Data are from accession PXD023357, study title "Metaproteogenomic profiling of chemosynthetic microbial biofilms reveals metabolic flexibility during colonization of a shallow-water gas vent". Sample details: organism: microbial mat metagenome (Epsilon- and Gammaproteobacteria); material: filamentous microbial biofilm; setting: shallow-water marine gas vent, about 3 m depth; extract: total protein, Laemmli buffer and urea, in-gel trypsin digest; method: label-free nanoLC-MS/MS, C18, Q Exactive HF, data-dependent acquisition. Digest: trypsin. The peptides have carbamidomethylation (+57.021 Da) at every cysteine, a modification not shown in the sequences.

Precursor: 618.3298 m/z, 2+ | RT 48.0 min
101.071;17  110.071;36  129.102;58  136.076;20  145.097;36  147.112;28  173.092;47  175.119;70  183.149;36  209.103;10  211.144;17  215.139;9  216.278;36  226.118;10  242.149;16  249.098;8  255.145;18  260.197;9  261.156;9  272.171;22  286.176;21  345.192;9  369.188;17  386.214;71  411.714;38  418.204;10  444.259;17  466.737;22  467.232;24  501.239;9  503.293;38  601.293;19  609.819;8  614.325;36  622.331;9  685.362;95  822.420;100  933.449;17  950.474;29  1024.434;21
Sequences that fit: {"TAIQHALDNPR": 0.99}
Calculated mass: 1234.6418 Da | Explained intensity: 68% | Bonds covered: 9 of 10
Fragment ions:
101.071;17 [Q immonium]  110.071;36 [H immonium]  129.102;58 [unassigned]  136.076;20 [unassigned]  145.097;36 [a2]  147.112;28 [unassigned]  173.092;47 [b2]  175.119;70 [y1]  183.149;36 [unassigned]  209.103;10 [int HA]  211.144;17 [unassigned]  215.139;9 [unassigned]  216.278;36 [unassigned]  226.118;10 [unassigned]  242.149;16 [int IQ]  249.098;8 [unassigned]  255.145;18 [y2-17]  260.197;9 [unassigned]  261.156;9 [unassigned]  272.171;22 [y2]  286.176;21 [b3]  345.192;9 [unassigned]  369.188;17 [y3-17]  386.214;71 [y3]  411.714;38 [y7(2+)]  418.204;10 [unassigned]  444.259;17 [unassigned]  466.737;22 [y8-18(2+)]  467.232;24 [y8-17(2+)]  501.239;9 [y4]  503.293;38 [unassigned]  601.293;19 [unassigned]  609.819;8 [precursor-17(2+)]  614.325;36 [y5]  622.331;9 [b6]  685.362;95 [y6]  822.420;100 [y7]  933.449;17 [y8-17]  950.474;29 [y8]  1024.434;21 [unassigned]